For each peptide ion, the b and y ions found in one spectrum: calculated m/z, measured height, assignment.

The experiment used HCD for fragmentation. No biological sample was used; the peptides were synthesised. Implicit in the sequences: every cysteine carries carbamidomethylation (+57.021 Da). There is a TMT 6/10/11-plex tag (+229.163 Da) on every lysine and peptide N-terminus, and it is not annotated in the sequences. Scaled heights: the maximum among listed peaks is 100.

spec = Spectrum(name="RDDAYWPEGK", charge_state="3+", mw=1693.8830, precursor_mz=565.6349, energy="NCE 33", mzs=[1079.572, 1036.505, 850.426, 845.472, 687.362, 659.393, 631.804, 616.325, 567.282, 562.340, 518.756, 433.297, 425.716, 423.240, 376.276, 344.185, 330.200, 308.666, 251.153], intensities=[4, 11, 22, 5, 5, 100, 10, 4, 8, 32, 68, 38, 37, 7, 4, 9, 66, 42, 6], ann=["y7", "b6", "b5", "y5", "b4", "y4", "b8²⁺", "b3", "b7²⁺", "y3", "b6²⁺", "y2", "b5²⁺", "y5²⁺", "y1", "b4²⁺", "y4²⁺", "b3²⁺", "b2²⁺"])

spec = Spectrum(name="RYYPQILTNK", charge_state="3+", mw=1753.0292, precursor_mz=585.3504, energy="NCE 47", mzs=[1050.593, 937.509, 817.534, 809.451, 712.398, 704.450, 591.366, 549.335, 525.800, 490.319, 473.300, 469.258, 405.229, 386.271, 376.276, 356.703, 275.171, 193.639], intensities=[5, 38, 6, 13, 19, 31, 76, 13, 7, 62, 15, 100, 59, 41, 73, 34, 16, 38], ann=["b6", "b5", "y5", "b4", "b3", "y4", "y3", "b2", "b6²⁺", "y2", "y6²⁺", "b5²⁺", "b4²⁺", "b1", "y1", "b3²⁺", "b2²⁺", "b1²⁺"])

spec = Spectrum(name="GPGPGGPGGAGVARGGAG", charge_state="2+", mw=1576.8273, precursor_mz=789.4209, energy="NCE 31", mzs=[1291.650, 1194.597, 1161.621, 1137.576, 1090.584, 1040.523, 991.516, 983.502, 934.494, 926.480, 863.457, 806.436, 772.406, 751.905, 716.386, 715.385, 687.876, 659.365, 652.362, 646.329, 644.347, 597.802, 595.340, 587.326, 569.292, 538.319, 488.258, 441.266, 417.220, 384.244, 287.192, 261.119, 147.076], intensities=[34, 6, 9, 20, 14, 6, 11, 13, 14, 22, 8, 9, 11, 33, 11, 4, 6, 58, 34, 100, 10, 6, 19, 2, 20, 3, 9, 52, 7, 9, 92, 5, 3], ann=["y17", "y16", "b13", "y15", "b12", "y14", "b11", "y13", "b10", "y12", "b9", "b8", "y10", "b17²⁺", "b16²⁺", "y9", "b15²⁺", "b14²⁺", "b6", "y17²⁺", "y8", "y16²⁺", "b5", "y7", "y15²⁺", "b4", "y6", "b3", "y5", "b2", "b1", "y4", "y2"])

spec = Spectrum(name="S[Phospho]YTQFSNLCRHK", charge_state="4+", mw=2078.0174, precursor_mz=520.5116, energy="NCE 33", mzs=[936.407, 789.338, 709.880, 661.280, 645.851, 572.316, 560.232, 528.800, 513.335, 471.779, 430.903, 415.237, 397.169, 381.880, 376.276, 352.869, 335.222], intensities=[1, 11, 14, 3, 95, 100, 3, 45, 5, 19, 8, 11, 3, 8, 9, 2, 1], ann=["b5", "b4", "y9²⁺", "b3", "y8²⁺", "y7²⁺", "b2", "y6²⁺", "y2", "y5²⁺", "y8³⁺", "y4²⁺", "b1", "y7³⁺", "y1", "y6³⁺", "y3²⁺"])

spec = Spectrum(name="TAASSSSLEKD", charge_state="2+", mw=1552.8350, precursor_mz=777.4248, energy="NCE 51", mzs=[1081.557, 1063.547, 821.420, 734.388, 733.429, 647.356, 620.345, 560.324, 491.303, 473.292, 402.255, 331.218], intensities=[5, 5, 19, 23, 6, 27, 12, 43, 22, 62, 94, 100], ann=["y8", "b9", "b7", "b6", "y4", "b5", "y3", "b4", "y2", "b3", "b2", "b1"])

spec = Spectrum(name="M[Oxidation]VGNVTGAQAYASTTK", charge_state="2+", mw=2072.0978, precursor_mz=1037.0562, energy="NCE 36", mzs=[1696.907, 1597.838, 1540.817, 1426.774, 1408.709, 1337.672, 1327.706, 1226.658, 1174.609, 1169.636, 1103.572, 1098.599, 975.513, 970.541, 904.476, 899.504, 847.455, 746.407, 736.440, 665.403, 647.338, 578.371, 533.295, 477.323, 476.274, 377.206, 376.276], intensities=[12, 23, 8, 15, 4, 8, 66, 71, 10, 23, 9, 38, 13, 66, 9, 72, 11, 20, 81, 100, 28, 58, 9, 62, 13, 51, 80], ann=["y15", "y14", "y13", "y12", "b12", "b11", "y11", "y10", "b10", "y9", "b9", "y8", "b8", "y7", "b7", "y6", "b6", "b5", "y5", "y4", "b4", "y3", "b3", "y2", "b2", "b1", "y1"])

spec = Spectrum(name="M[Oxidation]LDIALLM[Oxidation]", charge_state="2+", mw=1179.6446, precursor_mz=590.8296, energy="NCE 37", mzs=[1015.606, 902.522, 789.438, 718.401, 605.317, 490.290, 392.221, 377.206, 279.137, 166.053], intensities=[3, 38, 100, 43, 38, 3, 1, 5, 34, 75], ann=["b7", "b6", "b5", "b4", "b3", "b2", "y3", "b1", "y2", "y1"])

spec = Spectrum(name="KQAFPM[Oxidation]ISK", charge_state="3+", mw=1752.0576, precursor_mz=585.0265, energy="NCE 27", mzs=[967.548, 933.592, 820.480, 786.524, 723.427, 689.402, 645.886, 589.344, 576.392, 515.826, 484.278, 467.300, 463.308, 410.744, 393.766, 376.276, 358.247, 294.218], intensities=[2, 18, 23, 4, 2, 4, 11, 16, 11, 5, 5, 100, 12, 51, 19, 7, 4, 4], ann=["y6", "b4", "y5", "b3", "y4", "b8²⁺", "b7²⁺", "b6²⁺", "y3", "b5²⁺", "y6²⁺", "b4²⁺", "y2", "y5²⁺", "b3²⁺", "y1", "b2²⁺", "b1²⁺"])

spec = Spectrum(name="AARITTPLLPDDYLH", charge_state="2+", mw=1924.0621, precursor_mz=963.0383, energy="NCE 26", mzs=[1770.000, 1656.916, 1493.853, 1378.826, 1284.647, 1183.599, 1166.746, 1082.552, 1053.662, 885.504, 872.415, 843.525, 828.962, 759.331, 747.430, 742.477, 689.916, 641.430, 632.403, 583.877, 547.251, 528.346, 527.335, 432.224, 301.207, 269.161, 156.077], intensities=[17, 5, 13, 12, 1, 2, 50, 10, 8, 100, 7, 13, 50, 62, 53, 4, 14, 2, 1, 10, 15, 3, 1, 15, 2, 18, 81], ann=["b14", "b13", "b12", "b11", "y11", "y10", "b9", "y9", "b8", "b14²⁺", "y7", "b6", "b13²⁺", "y6", "b12²⁺", "b5", "b11²⁺", "b4", "b10²⁺", "b9²⁺", "y4", "b3", "b8²⁺", "y3", "b1", "y2", "y1"])

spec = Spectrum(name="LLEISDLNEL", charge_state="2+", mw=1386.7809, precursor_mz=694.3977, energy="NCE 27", mzs=[1256.694, 1127.651, 1013.608, 900.524, 785.497, 698.465, 585.381, 456.338, 375.187, 343.254, 261.145, 132.102], intensities=[5, 31, 57, 100, 24, 47, 32, 8, 10, 4, 10, 4], ann=["b9", "b8", "b7", "b6", "b5", "b4", "b3", "b2", "y3", "b1", "y2", "y1"])

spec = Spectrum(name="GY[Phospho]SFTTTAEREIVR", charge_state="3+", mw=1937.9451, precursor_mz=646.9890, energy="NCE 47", mzs=[865.369, 764.322, 705.373, 661.857, 617.253, 588.323, 537.799, 530.221, 516.314, 487.275, 436.751, 387.271, 336.711, 287.192, 274.187, 175.119], intensities=[2, 19, 3, 3, 44, 3, 4, 28, 19, 4, 3, 17, 10, 22, 13, 100], ann=["b5", "b4", "y12²⁺", "y11²⁺", "b3", "y10²⁺", "y9²⁺", "b2", "y4", "y8²⁺", "y7²⁺", "y3", "y5²⁺", "b1", "y2", "y1"])

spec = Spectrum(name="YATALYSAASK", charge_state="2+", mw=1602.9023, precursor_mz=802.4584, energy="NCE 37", mzs=[1228.641, 1211.683, 1141.609, 1140.646, 1070.572, 1039.599, 999.535, 968.561, 912.503, 855.477, 749.440, 692.414, 636.355, 605.382, 565.318, 534.345, 464.271, 463.308, 393.234, 376.276], intensities=[6, 22, 17, 18, 13, 23, 25, 27, 34, 54, 77, 53, 100, 29, 69, 43, 53, 75, 72, 69], ann=["b10", "y10", "b9", "y9", "b8", "y8", "b7", "y7", "b6", "y6", "b5", "y5", "b4", "y4", "b3", "y3", "b2", "y2", "b1", "y1"])